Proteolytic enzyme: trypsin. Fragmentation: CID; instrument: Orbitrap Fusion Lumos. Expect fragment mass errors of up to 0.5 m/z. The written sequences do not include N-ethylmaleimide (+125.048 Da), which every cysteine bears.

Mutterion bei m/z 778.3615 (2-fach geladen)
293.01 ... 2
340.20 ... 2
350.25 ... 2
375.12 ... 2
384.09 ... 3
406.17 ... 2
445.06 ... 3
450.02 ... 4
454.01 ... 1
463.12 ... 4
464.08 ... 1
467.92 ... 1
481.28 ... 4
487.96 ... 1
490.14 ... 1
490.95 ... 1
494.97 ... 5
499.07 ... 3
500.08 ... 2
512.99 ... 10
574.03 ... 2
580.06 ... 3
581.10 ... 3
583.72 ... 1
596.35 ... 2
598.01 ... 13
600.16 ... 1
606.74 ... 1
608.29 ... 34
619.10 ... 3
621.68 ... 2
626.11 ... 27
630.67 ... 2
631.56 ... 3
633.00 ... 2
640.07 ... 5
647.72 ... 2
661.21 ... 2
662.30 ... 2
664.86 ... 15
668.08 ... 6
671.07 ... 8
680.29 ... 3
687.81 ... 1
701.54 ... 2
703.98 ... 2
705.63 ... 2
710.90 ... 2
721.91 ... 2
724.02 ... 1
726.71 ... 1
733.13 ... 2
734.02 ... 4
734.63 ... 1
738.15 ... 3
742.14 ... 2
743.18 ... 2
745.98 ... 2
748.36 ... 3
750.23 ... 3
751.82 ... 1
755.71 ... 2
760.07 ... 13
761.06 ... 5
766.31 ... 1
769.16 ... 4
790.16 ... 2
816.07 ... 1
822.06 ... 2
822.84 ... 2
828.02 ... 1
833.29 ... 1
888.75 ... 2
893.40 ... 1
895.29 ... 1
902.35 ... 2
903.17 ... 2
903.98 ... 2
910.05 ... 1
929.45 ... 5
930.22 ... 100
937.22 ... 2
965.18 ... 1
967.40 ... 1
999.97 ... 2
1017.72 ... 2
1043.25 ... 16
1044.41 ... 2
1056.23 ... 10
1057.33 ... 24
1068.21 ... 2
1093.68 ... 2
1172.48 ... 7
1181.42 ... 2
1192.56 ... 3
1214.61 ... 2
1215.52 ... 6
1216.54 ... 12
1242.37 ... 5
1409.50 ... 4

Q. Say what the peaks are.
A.
619.10 y4
734.02 y5
930.22 y7
1043.25 y8
1172.48 y9
384.09 b3
512.99 b4
626.11 b5
937.22 b8
1409.50 b11
494.97 b4-H2O
608.29 b5-H2O
598.01 a5
769.16 precursor-H2O^2
1044.41 y8 iso1

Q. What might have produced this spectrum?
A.
1. YGYEIPVDMLCK	confident

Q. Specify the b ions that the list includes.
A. b3, b4, b5, b8 and b11.